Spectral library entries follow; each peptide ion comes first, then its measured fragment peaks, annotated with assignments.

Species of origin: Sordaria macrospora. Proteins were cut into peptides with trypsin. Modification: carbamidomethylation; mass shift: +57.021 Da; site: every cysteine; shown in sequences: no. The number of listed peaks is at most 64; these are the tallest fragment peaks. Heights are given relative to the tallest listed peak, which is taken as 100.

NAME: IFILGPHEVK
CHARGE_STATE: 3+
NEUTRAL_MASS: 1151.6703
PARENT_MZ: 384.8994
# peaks
84.081 / 4 imm(K-NH3)
86.097 / 100 imm(L/I)
110.072 / 7 imm(H)
120.081 / 46 imm(F)
129.102 / 6 y1-H2O
130.086 / 3 y1-NH3
136.076 / 12
147.113 / 7 y1
157.133 / 6
158.092 / 3
166.062 / 2
175.119 / 10
199.181 / 8 internal IL-CO
209.103 / 4
218.150 / 6
227.176 / 2 internal IL
233.129 / 1
233.165 / 44 a2
245.125 / 2
246.182 / 2 y2
251.150 / 5
261.125 / 1
261.159 / 11 b2
262.151 / 17
272.133 / 2
289.163 / 3
304.178 / 2
322.187 / 8
331.234 / 3
333.683 / 2 y6^2+
357.221 / 3
366.736 / 1
375.234 / 29
393.225 / 6
421.183 / 3 internal GPHE
436.230 / 4
467.243 / 2
488.321 / 7
494.300 / 2
506.309 / 2
507.265 / 16
508.270 / 29
512.280 / 3 y4
520.249 / 4
534.265 / 4
563.331 / 3
609.335 / 7 y5
633.336 / 4
646.365 / 4
648.350 / 1 y6-H2O
654.340 / 1
655.338 / 12
664.371 / 2
665.382 / 4
666.357 / 17 y6
760.459 / 1 b7-H2O
779.443 / 24 y7
873.458 / 6
892.516 / 1 y8
Estimated probability: 99%

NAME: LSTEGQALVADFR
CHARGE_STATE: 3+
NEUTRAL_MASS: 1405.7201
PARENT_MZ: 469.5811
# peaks
101.070 / 2 imm(Q)
120.081 / 5 imm(F)
129.066 / 1
136.076 / 1
143.118 / 2
155.118 / 1
157.133 / 3 internal AL-CO
158.092 / 2 y1-NH3
171.076 / 2
173.129 / 5 a2
175.119 / 9 y1
179.048 / 1
185.128 / 2 internal AL
185.165 / 4
186.087 / 4 internal GQ
201.123 / 5 b2
203.103 / 3 internal TE-CO
231.097 / 3 internal TE
257.123 / 3 internal GQA
284.160 / 2 b3-H2O
297.119 / 4 internal EGQ-H2O
300.119 / 2
301.794 / 5
301.838 / 3
305.161 / 7 y2-NH3
315.129 / 3 internal EGQ
322.187 / 100 y2
368.155 / 1
379.186 / 3
416.173 / 2
431.212 / 1 b4
437.213 / 12 y3
488.227 / 1
505.257 / 5
508.251 / 37 y4
538.223 / 4
539.214 / 4
540.208 / 1
556.232 / 5
571.271 / 1
574.243 / 3
580.270 / 3
598.284 / 2 b6-H2O
607.320 / 50 y5
616.286 / 6 b6
634.279 / 2
639.336 / 1
651.312 / 8
669.315 / 6 b7-H2O
687.330 / 9 b7
720.404 / 13 y6
782.403 / 1 b8-H2O
791.440 / 10 y7
825.416 / 3
935.352 / 2
976.508 / 2
Estimated probability: 99%

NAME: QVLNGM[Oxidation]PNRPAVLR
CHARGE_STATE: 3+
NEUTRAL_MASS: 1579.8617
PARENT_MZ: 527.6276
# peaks
110.070 / 3
120.081 / 1
130.086 / 1
136.076 / 6
138.091 / 2
147.112 / 2
155.118 / 4
171.113 / 3
173.128 / 4
175.119 / 12 y1
182.128 / 22
183.112 / 21
199.107 / 2
200.139 / 22 a2
201.123 / 2
210.123 / 11 b2-H2O
211.107 / 3 b2-NH3
228.134 / 9 b2
257.197 / 4
323.170 / 2
323.208 / 2 b3-H2O
324.191 / 2 b3-NH3
393.214 / 2
438.234 / 2 b4-NH3
495.256 / 5 b5-NH3
503.301 / 2
555.361 / 10 y5
566.294 / 1
585.302 / 3
594.317 / 4
638.329 / 2 b12-H2O^2+
668.860 / 5 y12-NH3^2+
682.859 / 5
684.372 / 2
694.908 / 6 y13-CH4SO^2+
726.909 / 2 y13^2+
755.406 / 2
833.394 / 2
854.400 / 3
856.456 / 7
905.528 / 13 y8-NH3
920.541 / 7
922.555 / 33 y8
955.443 / 1
957.503 / 5
1002.538 / 2
1062.616 / 27 y10-CH4SO
1069.593 / 4 y9
1115.620 / 2
1126.614 / 26 y10
1141.604 / 2
1159.630 / 9
1176.656 / 49 y11-CH4SO
1223.629 / 11 y11-NH3
1240.655 / 42 y11
1251.625 / 8
1272.720 / 7
1289.741 / 100 y12-CH4SO
1300.711 / 5
1353.738 / 56 y12
1358.716 / 2
1480.823 / 4
1498.856 / 39
1562.855 / 38
Estimated probability: 99%

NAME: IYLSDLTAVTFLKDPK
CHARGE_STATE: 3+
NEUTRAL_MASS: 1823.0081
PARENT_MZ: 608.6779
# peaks
129.102 / 25 y1-H2O
130.086 / 4 y1-NH3
136.076 / 69 imm(Y)
147.113 / 11 y1
173.128 / 3 internal LS-CO
175.119 / 4
187.144 / 2 internal LT-CO
201.123 / 7 internal LS
213.087 / 3 internal DP
215.139 / 2 internal LT
226.155 / 16 y2-H2O
233.166 / 2
244.165 / 100 y2
249.159 / 87 a2
277.155 / 45 b2
298.140 / 6 internal LSD-H2O
301.790 / 4
312.155 / 2
316.149 / 15 internal LSD
345.222 / 6
359.194 / 3 y3
390.239 / 2 b3
399.186 / 6
401.241 / 3
417.198 / 4 internal SDLT
458.306 / 5
470.227 / 7
479.214 / 3 internal YLSD
487.286 / 4 y4
488.230 / 2
504.282 / 6 internal FLKD
512.271 / 2
583.309 / 3
587.308 / 5
600.374 / 3 y5
605.321 / 18
606.377 / 2
704.397 / 9
717.892 / 6 y13^2+
747.433 / 6 y6
764.388 / 2
765.422 / 2
774.439 / 6 y14^2+
775.438 / 12
813.394 / 2
817.413 / 3
848.486 / 22 y7
876.482 / 19
877.467 / 2 b8
917.515 / 2
947.555 / 17 y8
989.559 / 9
1018.594 / 22 y9
1104.604 / 10
1119.639 / 24 y10
1173.619 / 2
1191.622 / 34
1232.735 / 2 y11
1286.702 / 4
1304.704 / 37
1305.690 / 5
1347.761 / 2 y12
1434.749 / 7
1467.770 / 10
Estimated probability: 99%